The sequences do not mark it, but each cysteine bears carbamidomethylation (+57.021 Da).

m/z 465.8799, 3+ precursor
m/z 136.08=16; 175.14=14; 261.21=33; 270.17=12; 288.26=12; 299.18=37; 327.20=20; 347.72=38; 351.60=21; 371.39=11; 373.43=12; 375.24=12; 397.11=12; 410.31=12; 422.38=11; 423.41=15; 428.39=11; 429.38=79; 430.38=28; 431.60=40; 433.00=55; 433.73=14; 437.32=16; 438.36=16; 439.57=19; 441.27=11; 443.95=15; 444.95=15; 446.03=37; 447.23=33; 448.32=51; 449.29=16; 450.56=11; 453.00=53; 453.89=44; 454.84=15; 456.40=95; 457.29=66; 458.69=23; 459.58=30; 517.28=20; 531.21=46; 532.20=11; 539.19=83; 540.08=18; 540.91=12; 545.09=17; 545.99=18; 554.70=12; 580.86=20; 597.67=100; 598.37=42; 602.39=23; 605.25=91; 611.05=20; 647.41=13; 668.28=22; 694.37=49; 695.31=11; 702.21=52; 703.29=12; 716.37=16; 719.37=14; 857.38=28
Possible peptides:
1. HGNTEYYDQIR | 0.99
PTMs: none | Calculated mass: 1394.6215 Da | Error: -2.6 ppm | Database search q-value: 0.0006
Fragment annotation:
136.08 → immonium Y
175.14 → y1
261.21 → b5-H2O 2+
270.17 → b5 2+ or y2-H2O
288.26 → y2
347.72 → y5 2+
351.60 → b6 2+
429.38 → y6 2+
433.00 → b7 2+
531.21 → y4
532.20 → y4 13C
539.19 → b5
540.08 → b5 13C
554.70 → b9 2+
602.39 → b10-H2O 2+
694.37 → y5
695.31 → y5 13C
702.21 → b6
703.29 → b6 13C
857.38 → y6

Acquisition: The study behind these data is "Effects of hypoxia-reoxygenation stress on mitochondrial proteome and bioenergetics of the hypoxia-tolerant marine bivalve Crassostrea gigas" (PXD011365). Origin (species): Magallana gigas. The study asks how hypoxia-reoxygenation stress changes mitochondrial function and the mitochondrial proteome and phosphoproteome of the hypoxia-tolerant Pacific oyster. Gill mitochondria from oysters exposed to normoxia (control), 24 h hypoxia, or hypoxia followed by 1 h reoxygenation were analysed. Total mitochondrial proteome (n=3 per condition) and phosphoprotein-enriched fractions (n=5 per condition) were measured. Digestion was done with trypsin. Expect fragment mass errors of up to 0.5 m/z.